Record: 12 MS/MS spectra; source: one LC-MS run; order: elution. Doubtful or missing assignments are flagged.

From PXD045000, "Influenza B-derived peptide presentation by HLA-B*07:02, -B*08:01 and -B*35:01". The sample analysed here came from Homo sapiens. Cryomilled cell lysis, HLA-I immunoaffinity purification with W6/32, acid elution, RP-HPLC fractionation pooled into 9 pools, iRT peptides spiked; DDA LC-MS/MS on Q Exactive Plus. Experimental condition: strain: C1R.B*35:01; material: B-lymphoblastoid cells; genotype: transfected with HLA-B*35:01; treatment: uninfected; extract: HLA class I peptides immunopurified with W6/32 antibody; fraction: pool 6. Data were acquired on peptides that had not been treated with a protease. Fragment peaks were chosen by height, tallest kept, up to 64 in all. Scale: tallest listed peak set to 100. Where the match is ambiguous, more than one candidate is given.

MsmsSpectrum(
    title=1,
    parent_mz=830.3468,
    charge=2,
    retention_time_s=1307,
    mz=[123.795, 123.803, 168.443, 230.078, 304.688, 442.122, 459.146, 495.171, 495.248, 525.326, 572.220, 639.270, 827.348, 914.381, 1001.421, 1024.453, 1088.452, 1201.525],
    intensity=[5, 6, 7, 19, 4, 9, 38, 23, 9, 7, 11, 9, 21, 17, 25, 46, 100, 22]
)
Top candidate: NDNDISSSTSRTM[+15.9949]ES, probability 0.99
From protein: Toll-like receptor 7 (TLR7, Q9NYK1)
Peaks accounted for: 230.08 = b2 | 442.12 = b4-NH3 | 459.15 = b4 | 572.22 = b5 | 639.27 = y5 | 827.35 = y7 | 914.38 = y8 | 1001.42 = y9 | 1024.45 = y10-CH4SO | 1088.45 = y10 | 1201.53 = y11

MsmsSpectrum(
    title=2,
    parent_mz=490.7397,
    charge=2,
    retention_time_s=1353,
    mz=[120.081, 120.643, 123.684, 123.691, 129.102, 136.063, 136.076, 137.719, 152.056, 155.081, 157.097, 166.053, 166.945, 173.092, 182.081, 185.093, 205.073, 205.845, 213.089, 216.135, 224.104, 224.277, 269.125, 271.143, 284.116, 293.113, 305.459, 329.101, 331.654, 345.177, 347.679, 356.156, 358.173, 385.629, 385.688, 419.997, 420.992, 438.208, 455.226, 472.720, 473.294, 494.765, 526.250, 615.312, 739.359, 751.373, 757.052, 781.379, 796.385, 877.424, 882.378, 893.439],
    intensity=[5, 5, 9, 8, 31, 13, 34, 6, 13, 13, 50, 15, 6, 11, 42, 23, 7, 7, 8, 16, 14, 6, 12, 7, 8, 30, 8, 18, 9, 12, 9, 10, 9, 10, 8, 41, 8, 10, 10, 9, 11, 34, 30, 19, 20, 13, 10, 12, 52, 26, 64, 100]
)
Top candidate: SPGNVSKEY, probability 0.99
From protein: Importin-7 (IPO7, O95373)
Peaks accounted for: 136.08 = immonium Y | 155.08 = int. PG | 157.10 = a2 | 182.08 = y1 | 185.09 = b2 | 216.14 = int. SK | 224.10 = b3-H2O | 269.13 = int. PGN | 271.14 = int. GNV | 293.11 = y2-H2O | 345.18 = int. SKE | 356.16 = b4 | 358.17 = int. GNVS | 455.23 = b5 | 526.25 = y4 | 739.36 = y6 | 781.38 = b8-H2O | 796.39 = y7 | 893.44 = y8

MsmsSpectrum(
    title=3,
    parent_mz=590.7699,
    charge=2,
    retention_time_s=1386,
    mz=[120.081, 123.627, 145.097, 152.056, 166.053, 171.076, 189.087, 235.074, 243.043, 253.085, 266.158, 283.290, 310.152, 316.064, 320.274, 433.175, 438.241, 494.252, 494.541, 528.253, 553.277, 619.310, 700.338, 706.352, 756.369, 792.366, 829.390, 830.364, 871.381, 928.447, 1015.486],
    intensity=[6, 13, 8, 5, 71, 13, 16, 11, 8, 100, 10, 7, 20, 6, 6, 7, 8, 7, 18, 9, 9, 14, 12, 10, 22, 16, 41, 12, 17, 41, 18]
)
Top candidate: TAHKDFEVSM[+15.9949], probability 0.99
From protein: Trimethylguanosine synthase (TGS1, Q96RS0)
Peaks accounted for: 120.08 = immonium F | 145.10 = a2 | 166.05 = y1 | 189.09 = y2-CH4SO | 235.07 = y2-H2O | 253.09 = y2 | 310.15 = b3 | 438.24 = b4 | 528.25 = int. HKDF | 553.28 = b5 | 700.34 = b6 | 829.39 = b7 | 871.38 = y7 | 928.45 = b8 | 1015.49 = b9

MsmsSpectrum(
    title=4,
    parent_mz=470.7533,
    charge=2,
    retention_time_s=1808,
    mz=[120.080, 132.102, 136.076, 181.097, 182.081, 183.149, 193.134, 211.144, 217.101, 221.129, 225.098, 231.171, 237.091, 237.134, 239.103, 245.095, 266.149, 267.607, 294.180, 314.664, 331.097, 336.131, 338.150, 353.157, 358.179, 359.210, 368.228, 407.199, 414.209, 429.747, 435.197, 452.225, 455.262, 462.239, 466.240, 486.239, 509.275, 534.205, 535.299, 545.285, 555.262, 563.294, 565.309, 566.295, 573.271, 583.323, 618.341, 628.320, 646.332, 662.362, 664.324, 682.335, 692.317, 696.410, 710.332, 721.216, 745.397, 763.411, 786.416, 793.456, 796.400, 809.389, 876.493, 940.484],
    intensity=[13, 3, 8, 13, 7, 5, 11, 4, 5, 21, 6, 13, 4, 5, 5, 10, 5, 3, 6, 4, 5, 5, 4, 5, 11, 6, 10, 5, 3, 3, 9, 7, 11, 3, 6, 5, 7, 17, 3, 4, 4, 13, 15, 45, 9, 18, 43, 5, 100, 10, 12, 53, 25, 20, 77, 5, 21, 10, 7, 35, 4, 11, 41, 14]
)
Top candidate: M[+15.9949]PIQSHVI, probability 0.99
From protein: Cyclic AMP-dependent transcription factor ATF-7 (ATF7, P17544)
Peaks accounted for: 132.10 = y1 | 181.10 = b2-CH4SO | 217.10 = a2 | 231.17 = y2 | 245.10 = b2 | 294.18 = b3-CH4SO | 353.16 = int. QSH | 358.18 = b3 | 368.23 = y3 | 452.23 = int. QSHV | 455.26 = y4 | 462.24 = prec-NH3^2 | 466.24 = int. IQSH | 486.24 = b4 | 509.28 = b5-CH4SO | 555.26 = b5-H2O | 563.29 = int. PIQSH | 565.31 = y5-H2O | 566.30 = y5-NH3 | 573.27 = b5 | 583.32 = y5 | 646.33 = b6-CH4SO | 662.36 = int. PIQSHV | 682.34 = a6 | 692.32 = b6-H2O | 696.41 = y6 | 710.33 = b6 | 745.40 = b7-CH4SO | 793.46 = y7 | 809.39 = b7

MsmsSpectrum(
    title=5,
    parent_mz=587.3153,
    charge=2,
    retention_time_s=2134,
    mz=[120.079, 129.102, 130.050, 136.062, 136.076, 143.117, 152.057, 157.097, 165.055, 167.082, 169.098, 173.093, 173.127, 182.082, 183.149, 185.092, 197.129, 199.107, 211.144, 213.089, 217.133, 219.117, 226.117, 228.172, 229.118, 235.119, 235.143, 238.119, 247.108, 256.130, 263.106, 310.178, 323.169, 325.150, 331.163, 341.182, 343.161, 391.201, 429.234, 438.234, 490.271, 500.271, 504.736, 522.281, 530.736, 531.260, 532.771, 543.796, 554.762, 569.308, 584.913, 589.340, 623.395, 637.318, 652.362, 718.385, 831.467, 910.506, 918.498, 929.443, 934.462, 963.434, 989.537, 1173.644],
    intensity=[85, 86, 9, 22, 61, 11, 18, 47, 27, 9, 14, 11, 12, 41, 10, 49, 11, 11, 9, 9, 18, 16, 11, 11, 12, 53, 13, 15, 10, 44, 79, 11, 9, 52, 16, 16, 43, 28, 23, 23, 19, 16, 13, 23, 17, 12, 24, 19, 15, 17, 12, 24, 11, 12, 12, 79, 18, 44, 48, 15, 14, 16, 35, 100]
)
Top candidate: SPASIEVVKPM[+15.9949], probability 0.99
From protein: Guanine nucleotide-binding protein-like 3 (GNL3, Q9BVP2)
Peaks accounted for: 157.10 = a2 | 167.08 = b2-H2O | 185.09 = b2 | 199.11 = y2-CH4SO | 238.12 = b3-H2O | 256.13 = b3 | 263.11 = y2 | 325.15 = b4-H2O | 343.16 = b4 | 391.20 = y3 | 429.23 = int. SIEV | 438.23 = b5-H2O | 490.27 = y4 | 543.80 = y10^2 | 589.34 = y5 | 718.39 = y6 | 831.47 = y7 | 918.50 = y8 | 989.54 = y9

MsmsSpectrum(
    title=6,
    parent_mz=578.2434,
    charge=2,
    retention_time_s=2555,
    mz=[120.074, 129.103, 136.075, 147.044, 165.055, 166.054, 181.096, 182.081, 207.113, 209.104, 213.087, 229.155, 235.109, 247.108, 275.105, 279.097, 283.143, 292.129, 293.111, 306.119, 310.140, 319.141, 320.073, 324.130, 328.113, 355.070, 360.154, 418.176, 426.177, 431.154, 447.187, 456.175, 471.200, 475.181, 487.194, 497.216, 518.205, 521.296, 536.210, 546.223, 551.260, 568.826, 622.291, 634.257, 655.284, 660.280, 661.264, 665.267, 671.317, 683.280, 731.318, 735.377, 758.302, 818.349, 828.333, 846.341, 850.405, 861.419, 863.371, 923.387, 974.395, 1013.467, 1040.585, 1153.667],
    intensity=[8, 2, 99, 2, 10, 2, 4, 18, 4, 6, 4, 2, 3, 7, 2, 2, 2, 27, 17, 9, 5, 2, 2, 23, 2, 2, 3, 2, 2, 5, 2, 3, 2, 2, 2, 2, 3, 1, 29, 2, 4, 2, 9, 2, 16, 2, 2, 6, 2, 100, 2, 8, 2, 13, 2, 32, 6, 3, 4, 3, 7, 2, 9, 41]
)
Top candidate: HADPDFYQY, probability 0.99
From protein: TBC1 domain family member 25 (TBC1D25, Q3MII6)
Peaks accounted for: 136.08 = immonium Y | 182.08 = y1 | 209.10 = b2 | 213.09 = int. DP | 292.13 = y2-H2O | 293.11 = y2-NH3 | 306.12 = b3-H2O | 310.14 = y2 | 324.13 = b3 | 328.11 = int. DPD | 360.15 = int. PDF | 456.18 = y3-NH3 | 475.18 = int. DPDF | 536.21 = b5 | 655.28 = a6 | 665.27 = b6-H2O | 683.28 = b6 | 818.35 = a7 | 828.33 = b7-H2O | 846.34 = b7 | 974.40 = b8

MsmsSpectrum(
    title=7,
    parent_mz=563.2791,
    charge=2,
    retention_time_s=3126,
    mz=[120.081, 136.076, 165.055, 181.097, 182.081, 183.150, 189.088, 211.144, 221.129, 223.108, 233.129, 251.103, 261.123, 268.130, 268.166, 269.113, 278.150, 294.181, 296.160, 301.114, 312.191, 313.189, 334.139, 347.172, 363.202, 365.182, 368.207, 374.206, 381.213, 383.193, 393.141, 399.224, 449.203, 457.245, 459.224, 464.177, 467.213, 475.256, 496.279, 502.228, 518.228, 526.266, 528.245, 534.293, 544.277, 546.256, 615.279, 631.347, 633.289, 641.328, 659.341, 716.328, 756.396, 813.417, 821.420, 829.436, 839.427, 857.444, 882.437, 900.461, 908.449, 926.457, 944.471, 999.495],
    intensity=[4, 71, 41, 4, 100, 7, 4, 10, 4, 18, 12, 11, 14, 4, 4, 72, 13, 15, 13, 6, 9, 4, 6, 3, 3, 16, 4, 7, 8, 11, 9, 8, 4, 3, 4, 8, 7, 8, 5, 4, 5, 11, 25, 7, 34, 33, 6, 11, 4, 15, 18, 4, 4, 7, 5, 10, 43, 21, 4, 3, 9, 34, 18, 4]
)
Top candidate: YPLTSPPTSY, probability 0.90; or PYLTSPPTSY, probability 0.10
The peaks leave doubt about the order of one residue pair.
From protein: Mediator of RNA polymerase II transcription subunit 14 (MED14, O60244)
Peaks accounted for (top candidate): 136.08 = immonium Y | 182.08 = y1 | 183.15 = int. PL-CO | 189.09 = int. TS | 211.14 = int. PL | 233.13 = a2 | 251.10 = y2-H2O | 261.12 = b2 | 269.11 = y2 | 278.15 = int. PPT-H2O | 294.18 = int. PLT-H2O | 296.16 = int. PPT | 312.19 = int. PLT | 374.21 = b3 | 383.19 = int. TSPP | 399.22 = int. PLTS | 449.20 = y4-H2O | 457.25 = b4-H2O | 467.21 = y4 | 475.26 = b4 | 496.28 = int. PLTSP | 544.28 = b5-H2O | 546.26 = y5-H2O | 631.35 = a6 | 633.29 = y6-H2O | 641.33 = b6-H2O | 659.34 = b6 | 756.40 = b7 | 839.43 = b8-H2O | 857.44 = b8 | 926.46 = b9-H2O | 944.47 = b9

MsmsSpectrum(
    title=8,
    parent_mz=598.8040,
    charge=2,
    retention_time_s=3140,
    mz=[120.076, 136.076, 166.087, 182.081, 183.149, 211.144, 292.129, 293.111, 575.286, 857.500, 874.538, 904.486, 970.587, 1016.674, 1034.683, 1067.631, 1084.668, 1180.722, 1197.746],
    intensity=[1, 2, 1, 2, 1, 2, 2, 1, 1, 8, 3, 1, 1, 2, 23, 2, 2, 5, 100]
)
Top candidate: AAAPAGTTFVQY, probability 0.60
Peaks accounted for: 136.08 = immonium Y | 182.08 = y1 | 292.13 = y2-H2O | 293.11 = y2-NH3

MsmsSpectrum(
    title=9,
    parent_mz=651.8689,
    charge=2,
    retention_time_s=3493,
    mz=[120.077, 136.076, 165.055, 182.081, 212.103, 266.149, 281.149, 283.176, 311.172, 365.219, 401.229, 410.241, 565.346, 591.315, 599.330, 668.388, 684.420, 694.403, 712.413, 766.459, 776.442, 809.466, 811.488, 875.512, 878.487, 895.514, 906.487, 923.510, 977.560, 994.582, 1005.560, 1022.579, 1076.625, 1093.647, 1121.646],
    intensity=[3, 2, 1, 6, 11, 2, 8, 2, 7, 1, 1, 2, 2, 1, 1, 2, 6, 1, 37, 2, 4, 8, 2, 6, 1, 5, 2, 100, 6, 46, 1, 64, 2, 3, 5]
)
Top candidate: FPRPTLPNVVY, probability 0.99
From protein: 2-hydroxyacylsphingosine 1-beta-galactosyltransferase (UGT8, Q16880)
Peaks accounted for: 136.08 = immonium Y | 182.08 = y1 | 212.10 = int. PN | 281.15 = y2 | 311.17 = int. PNV | 401.23 = b3 | 410.24 = int. PNVV | 565.35 = int. PRPTL | 591.32 = y5 | 599.33 = b5 | 684.42 = a6 | 694.40 = b6-H2O | 712.41 = b6 | 809.47 = b7 | 895.51 = a8 | 906.49 = b8-NH3 | 923.51 = b8 | 994.58 = a9 | 1005.56 = b9-NH3 | 1022.58 = b9 | 1093.65 = a10 | 1121.65 = b10

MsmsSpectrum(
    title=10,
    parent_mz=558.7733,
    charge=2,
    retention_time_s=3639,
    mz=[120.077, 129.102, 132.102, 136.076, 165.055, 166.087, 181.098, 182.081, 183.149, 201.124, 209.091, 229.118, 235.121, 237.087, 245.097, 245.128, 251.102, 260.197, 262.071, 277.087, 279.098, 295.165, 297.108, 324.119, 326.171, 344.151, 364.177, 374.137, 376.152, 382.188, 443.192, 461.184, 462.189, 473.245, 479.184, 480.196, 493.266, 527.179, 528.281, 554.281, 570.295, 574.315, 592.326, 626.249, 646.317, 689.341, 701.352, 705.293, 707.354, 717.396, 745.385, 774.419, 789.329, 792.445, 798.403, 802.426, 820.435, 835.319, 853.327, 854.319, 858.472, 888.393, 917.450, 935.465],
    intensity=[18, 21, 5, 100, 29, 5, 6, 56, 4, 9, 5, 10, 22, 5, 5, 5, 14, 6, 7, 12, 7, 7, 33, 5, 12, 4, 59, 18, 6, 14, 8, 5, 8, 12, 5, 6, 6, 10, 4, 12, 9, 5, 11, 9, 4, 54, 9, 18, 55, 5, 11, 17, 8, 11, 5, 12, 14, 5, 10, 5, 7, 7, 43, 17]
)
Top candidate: HPFPIDIDY, probability 0.99
From protein: Regulator of nonsense transcripts 2 (UPF2, Q9HAU5)
Peaks accounted for: 136.08 = immonium Y | 182.08 = y1 | 201.12 = int. ID-CO | 229.12 = int. ID | 235.12 = b2 | 245.13 = int. PF | 279.10 = y2-H2O | 297.11 = y2 | 326.17 = int. PID | 364.18 = b3-H2O | 382.19 = b3 | 554.28 = int. PIDID | 570.30 = int. PFPID | 574.32 = b5-H2O | 592.33 = b5 | 689.34 = b6-H2O | 707.35 = b6 | 792.45 = a7 | 802.43 = b7-H2O | 820.44 = b7 | 917.45 = b8-H2O | 935.47 = b8

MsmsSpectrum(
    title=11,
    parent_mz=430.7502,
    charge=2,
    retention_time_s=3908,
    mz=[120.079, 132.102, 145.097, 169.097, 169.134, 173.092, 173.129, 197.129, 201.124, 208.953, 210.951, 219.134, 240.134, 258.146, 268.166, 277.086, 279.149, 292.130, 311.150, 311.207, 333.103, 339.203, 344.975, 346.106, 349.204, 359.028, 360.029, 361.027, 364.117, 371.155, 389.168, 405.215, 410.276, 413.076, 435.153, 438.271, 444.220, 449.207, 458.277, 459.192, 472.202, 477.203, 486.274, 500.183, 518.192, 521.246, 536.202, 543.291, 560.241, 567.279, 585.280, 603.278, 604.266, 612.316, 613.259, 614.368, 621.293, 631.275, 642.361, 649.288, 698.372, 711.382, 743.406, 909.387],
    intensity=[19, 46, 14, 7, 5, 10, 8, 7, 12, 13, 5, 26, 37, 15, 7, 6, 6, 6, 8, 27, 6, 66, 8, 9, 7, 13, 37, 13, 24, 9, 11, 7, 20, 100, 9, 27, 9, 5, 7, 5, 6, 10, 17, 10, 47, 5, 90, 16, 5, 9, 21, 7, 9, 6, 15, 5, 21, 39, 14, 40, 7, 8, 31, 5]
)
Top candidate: VPAAVFGSL, probability 0.99
From protein: Pre-mRNA-splicing factor SYF1 (XAB2, Q9HCS7)
Peaks accounted for: 120.08 = immonium F | 132.10 = y1 | 169.13 = a2 | 197.13 = b2 | 201.12 = y2-H2O | 219.13 = y2 | 240.13 = int. PAA | 258.15 = y3-H2O | 268.17 = b3 | 292.13 = int. FGS | 311.21 = a4 | 339.20 = b4 | 405.22 = y4-H2O | 410.28 = a5 | 438.27 = b5 | 486.27 = int. PAAVF | 543.29 = int. PAAVFG | 614.37 = a7 | 642.36 = b7 | 711.38 = b8-H2O | 743.41 = y8-H2O

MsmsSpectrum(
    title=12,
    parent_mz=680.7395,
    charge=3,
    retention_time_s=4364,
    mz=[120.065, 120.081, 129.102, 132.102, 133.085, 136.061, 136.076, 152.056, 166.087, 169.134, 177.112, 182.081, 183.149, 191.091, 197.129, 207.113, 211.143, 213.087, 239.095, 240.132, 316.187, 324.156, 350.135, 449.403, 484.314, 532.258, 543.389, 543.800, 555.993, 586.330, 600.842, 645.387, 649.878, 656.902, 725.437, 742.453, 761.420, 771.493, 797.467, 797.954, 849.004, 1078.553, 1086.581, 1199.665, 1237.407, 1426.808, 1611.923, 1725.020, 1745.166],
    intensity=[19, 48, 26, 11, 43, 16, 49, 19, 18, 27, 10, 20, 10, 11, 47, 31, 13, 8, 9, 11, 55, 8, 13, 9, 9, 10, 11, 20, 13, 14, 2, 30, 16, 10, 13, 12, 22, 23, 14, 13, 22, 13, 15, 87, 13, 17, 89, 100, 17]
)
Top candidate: YPKGREILELVQKGIPVT, probability 0.90
From protein: E3 ubiquitin-protein ligase RNF149 (RNF149, Q8NC42)
Peaks accounted for: 120.07 = y1 | 136.08 = immonium Y | 169.13 = int. PV-CO | 183.15 = int. IP-CO | 197.13 = int. PV | 211.14 = int. IP | 316.19 = y3 | 543.80 = b9^2 | 649.88 = b11^2 | 742.45 = y7 | 797.47 = b14-H2O^2 | 797.95 = b14-NH3^2 | 1426.81 = b12 | 1611.92 = b14 | 1725.02 = b15